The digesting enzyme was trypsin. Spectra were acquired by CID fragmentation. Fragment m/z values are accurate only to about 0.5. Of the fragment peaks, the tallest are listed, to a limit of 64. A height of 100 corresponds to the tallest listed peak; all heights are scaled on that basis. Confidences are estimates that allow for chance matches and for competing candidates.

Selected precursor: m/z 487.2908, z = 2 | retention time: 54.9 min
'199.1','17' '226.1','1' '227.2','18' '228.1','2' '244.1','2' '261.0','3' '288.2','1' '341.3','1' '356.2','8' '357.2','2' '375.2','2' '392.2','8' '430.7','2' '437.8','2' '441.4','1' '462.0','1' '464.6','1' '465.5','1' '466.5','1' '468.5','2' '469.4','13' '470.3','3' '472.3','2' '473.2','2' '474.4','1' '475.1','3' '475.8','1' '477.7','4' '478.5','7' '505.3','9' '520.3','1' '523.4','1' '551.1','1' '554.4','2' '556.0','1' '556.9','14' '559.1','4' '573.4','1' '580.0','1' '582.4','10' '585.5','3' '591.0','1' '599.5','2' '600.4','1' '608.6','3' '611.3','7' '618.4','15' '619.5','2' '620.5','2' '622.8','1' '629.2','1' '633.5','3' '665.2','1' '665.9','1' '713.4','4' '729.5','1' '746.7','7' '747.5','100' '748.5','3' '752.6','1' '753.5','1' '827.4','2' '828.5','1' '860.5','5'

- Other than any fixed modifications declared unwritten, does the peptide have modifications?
  No, none to report.

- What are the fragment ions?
  199.1 [a2] | 227.2 [b2] | 356.2 [b3] | 357.2 [b3 iso1] | 392.2 [y3] | 469.4 [b4] | 470.3 [b4 iso1] | 478.5 [precursor-H2O 2+] | 505.3 [y4] | 582.4 [b5] | 618.4 [y5] | 619.5 [y5 iso1] | 713.4 [b6] | 747.5 [y6] | 748.5 [y6 iso1] | 827.4 [b7] | 860.5 [y7]

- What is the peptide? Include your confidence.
  IIELLMNK
Match confidence: confident

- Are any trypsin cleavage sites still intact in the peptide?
  No missed sites.

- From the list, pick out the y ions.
  y3, y4, y5, y6 and y7.

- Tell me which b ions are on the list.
  b2, b3, b4, b5, b6 and b7.